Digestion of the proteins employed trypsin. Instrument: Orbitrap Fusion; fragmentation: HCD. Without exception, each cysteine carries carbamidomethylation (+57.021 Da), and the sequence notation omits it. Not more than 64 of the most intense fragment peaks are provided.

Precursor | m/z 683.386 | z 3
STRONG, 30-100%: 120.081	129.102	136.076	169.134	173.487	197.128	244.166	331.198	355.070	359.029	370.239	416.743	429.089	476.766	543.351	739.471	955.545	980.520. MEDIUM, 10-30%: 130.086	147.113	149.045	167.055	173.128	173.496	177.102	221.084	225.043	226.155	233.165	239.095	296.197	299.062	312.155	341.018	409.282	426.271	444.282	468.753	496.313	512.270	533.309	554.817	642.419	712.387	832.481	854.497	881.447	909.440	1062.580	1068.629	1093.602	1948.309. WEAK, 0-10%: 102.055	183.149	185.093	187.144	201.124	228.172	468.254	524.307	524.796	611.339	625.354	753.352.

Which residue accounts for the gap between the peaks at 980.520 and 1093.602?
The residue mass of leucine or isoleucine (L/I) is 113.084, which matches the gap of 113.082.

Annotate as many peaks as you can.
y1 147.113
y2 244.166
y3 331.198
y4 444.282
y5 543.351
y6 642.419
y7 739.471
y7(2+) 370.239
y8 854.497
y9 955.545
y10 1068.629
b2 228.172
b8 980.520
b9 1093.602
y1-H2O 129.102
y1-NH3 130.086
y2-H2O 226.155
y4-H2O 426.271
int PVV 296.197
int DPV 312.155
int PVVL 409.282
int PVVLS 496.313
immonium E 102.055
immonium F 120.081
immonium Y 136.076

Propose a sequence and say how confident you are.
VKKYEQGFITDPVVLSPK
Conf.: 99%

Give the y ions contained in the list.
y1, y2, y3, y4, y5, y6, y7, y8, y9 and y10.

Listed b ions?
b2, b8 and b9.

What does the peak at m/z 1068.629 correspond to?
m/z 1068.629 is due to y10, that is, the last 10 residues (ITDPVVLSPK), charge 1+.